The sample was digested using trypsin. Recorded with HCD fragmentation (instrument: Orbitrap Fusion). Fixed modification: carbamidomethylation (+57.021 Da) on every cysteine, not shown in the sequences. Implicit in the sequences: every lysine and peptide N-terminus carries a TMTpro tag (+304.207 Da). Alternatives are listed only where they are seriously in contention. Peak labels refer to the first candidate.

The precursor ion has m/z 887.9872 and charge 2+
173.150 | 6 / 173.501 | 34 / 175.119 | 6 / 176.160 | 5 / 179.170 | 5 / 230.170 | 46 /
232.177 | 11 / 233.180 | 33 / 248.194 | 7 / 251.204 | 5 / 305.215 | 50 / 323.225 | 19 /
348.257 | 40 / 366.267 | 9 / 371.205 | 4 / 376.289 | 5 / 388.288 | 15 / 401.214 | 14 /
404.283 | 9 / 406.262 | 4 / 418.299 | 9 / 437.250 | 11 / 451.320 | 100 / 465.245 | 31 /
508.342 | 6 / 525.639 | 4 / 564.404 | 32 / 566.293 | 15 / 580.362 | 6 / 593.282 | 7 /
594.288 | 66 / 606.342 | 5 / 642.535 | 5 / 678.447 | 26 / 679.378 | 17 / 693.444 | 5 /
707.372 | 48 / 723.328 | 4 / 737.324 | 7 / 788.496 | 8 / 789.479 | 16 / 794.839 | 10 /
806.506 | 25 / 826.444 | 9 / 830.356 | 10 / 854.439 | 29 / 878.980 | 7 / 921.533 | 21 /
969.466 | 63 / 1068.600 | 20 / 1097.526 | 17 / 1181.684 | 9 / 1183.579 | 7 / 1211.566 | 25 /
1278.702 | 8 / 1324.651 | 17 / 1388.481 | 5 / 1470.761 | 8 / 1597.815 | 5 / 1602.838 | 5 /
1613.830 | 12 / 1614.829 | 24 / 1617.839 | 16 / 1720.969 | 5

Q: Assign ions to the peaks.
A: 451.320 y1, 564.404 y2, 678.447 y3, 806.506 y4, 921.533 y5, 1068.600 y6, 1181.684 y7, 465.245 b1, 594.288 b2, 707.372 b3, 854.439 b4, 969.466 b5, 1097.526 b6, 1211.566 b7, 1324.651 b8, 788.496 y4-H2O, 789.479 y4-NH3, 437.250 a1, 566.293 a2, 679.378 a3, 826.444 a4, 1183.579 a7, 878.980 p-H2O 2+, 305.215 intact tag

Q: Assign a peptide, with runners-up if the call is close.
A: CELFDQNLK
ID confidence: confident, 99%
Lower-ranked matches: none in contention

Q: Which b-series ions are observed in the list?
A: b1, b2, b3, b4, b5, b6, b7 and b8.